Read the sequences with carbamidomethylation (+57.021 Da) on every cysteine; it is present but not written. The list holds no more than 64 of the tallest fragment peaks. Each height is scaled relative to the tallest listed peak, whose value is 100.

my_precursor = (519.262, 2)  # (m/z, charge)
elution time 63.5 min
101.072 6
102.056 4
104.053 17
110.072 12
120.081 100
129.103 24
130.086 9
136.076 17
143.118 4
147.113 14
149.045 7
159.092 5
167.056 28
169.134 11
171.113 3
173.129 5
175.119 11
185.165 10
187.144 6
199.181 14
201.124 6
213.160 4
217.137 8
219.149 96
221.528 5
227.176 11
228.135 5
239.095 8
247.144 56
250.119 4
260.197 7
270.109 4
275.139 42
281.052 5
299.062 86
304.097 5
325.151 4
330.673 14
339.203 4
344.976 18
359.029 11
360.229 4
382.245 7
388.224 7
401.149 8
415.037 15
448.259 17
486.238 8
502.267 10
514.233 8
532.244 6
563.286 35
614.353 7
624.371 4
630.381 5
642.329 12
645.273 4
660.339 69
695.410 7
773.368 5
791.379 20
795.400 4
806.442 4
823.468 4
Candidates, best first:
- FVMPN[+0.9840]GMLK - 0.99
PTMs: deamidation on N5 | Bonds covered: 6 of 8 | Precursor neutral mass: 1036.509 Da | Residues whose order the peaks leave open: F1-V2, G6-M7
Peak assignments:
- 120.08: Imm-F
- 219.15: a2
- 660.34: y6
- 247.14: b2
- 563.29: y5
- 129.10: y1-H2O
- 791.38: y7
- 104.05: Imm-M
- 448.26: y4
- 147.11: y1
- 330.67: y6++
- 130.09: y1-NH3
- 514.23: internal-PN[+0.9840]GML
- 401.15: internal-MPN[+0.9840]G
- 260.20: y2
- 304.10: internal-N[+0.9840]GM
- 270.11: internal-PN[+0.9840]G

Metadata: Sample organism: Homo sapiens. Sample details: material: bladder tissue; method: LC-MS/MS, Q Exactive HF. Fragmentation = HCD.